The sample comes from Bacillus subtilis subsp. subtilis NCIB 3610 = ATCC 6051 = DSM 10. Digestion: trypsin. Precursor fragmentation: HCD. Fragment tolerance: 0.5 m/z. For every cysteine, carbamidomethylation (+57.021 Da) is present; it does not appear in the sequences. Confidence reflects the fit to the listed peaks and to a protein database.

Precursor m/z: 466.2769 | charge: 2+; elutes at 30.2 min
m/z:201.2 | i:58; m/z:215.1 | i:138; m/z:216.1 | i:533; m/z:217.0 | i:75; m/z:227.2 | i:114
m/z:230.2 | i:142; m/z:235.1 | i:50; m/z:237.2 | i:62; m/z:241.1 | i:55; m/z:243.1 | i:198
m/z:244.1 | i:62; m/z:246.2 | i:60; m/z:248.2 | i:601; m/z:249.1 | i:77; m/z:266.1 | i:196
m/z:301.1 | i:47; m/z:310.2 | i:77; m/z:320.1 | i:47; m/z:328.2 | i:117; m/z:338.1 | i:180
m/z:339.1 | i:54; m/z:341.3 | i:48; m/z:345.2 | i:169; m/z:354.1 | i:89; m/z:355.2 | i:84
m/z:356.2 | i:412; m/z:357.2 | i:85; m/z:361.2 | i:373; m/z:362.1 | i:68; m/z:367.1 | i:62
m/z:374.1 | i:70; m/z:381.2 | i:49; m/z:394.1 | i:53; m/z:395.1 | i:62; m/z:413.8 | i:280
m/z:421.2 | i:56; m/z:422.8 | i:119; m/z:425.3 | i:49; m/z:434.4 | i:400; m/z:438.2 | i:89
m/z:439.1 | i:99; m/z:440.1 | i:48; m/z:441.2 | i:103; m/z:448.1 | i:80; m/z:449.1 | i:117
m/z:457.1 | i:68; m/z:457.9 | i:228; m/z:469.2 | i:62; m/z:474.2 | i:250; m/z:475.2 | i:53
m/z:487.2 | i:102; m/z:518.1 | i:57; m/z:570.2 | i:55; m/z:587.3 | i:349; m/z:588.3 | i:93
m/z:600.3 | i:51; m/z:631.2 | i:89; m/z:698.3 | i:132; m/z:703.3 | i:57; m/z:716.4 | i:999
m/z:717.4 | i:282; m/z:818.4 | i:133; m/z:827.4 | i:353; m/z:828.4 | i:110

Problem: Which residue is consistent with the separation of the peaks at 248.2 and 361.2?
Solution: The residue mass of leucine or isoleucine (L/I) is 113.1, which matches the gap of 113.0.

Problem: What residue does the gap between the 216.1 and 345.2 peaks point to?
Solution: Spacing 129.1 -> glutamate (E), residue mass 129.0.

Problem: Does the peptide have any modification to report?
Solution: No, none.

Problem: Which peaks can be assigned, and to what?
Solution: y2 +TK (248.2) | y3 +I (361.2) | y4 +L (474.2) | y5 +L (587.3) | y6 +E (716.4) | y7^2 +Q (422.8) | b2 +SQ (216.1) | b3 +E (345.2) | y2-18 (230.2) | y6-18 (698.3) | b3-17 (328.2) | b4-17 (441.2) | y3 isotope (362.1) | y4 isotope (475.2) | y5 isotope (588.3) | y6 isotope (717.4)

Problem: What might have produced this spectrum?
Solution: SQELLITK [almost certain]